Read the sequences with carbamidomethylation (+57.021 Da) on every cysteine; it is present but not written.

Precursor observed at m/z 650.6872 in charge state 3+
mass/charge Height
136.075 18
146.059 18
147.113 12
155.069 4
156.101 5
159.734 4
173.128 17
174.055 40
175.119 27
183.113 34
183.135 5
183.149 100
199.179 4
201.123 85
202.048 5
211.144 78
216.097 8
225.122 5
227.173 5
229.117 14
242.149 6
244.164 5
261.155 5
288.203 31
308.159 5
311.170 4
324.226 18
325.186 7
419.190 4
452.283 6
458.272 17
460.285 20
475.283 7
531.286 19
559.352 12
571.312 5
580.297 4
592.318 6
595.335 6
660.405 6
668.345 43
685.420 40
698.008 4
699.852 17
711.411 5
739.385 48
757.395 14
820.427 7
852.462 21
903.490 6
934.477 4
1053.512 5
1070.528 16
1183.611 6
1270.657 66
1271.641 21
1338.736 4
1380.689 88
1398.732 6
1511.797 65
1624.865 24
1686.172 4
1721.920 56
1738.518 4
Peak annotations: y_1 (175.119) | y_2 (288.203) | y_4 (531.286) | y_5 (668.345) | y_6 (739.385) | y_7 (852.462) | y_8 (1070.528) | y_9 (1183.611) | y_9^2 (592.318) | y_10 (1270.657) | y_11 (1398.732) | y_11^2 (699.852) | y_12 (1511.797) | y_13 (1624.865) | y_14 (1721.920) | b_2 (229.117) | y_8-NH3 (1053.512) | y_11-H2O (1380.689) | b_3-H2O (308.159) | a_2 (201.123) | internal PL-CO (183.149) | internal LL-CO (199.179) | internal PL (211.144) | internal QS (216.097) | internal LL (227.173) | internal LQ (242.149) | internal PLL (324.226) | internal SLW[Dioxidation] (419.190) | internal PLLQ (452.283)
Suggested sequence: EVPLLQSLW[Dioxidation]LAHNEIR
Est. probability: 0.90
Close rivals: -
Mass error: +1.4 ppm
Backbone bonds with an ion: 13 of 15
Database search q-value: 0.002
Protein: Immunoglobulin superfamily containing leucine-rich repeat protein (ISLR, O14498)
Observed mass: 1949.040 Da

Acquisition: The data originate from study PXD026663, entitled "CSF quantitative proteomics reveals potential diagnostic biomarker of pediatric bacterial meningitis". This one is from Homo sapiens. Sample details: material: cerebrospinal fluid. The peptides result from digestion with trypsin. Data were collected on Q Exactive. Multiply charged fragments may be listed at their singly charged m/z, since the data were charge-deconvoluted.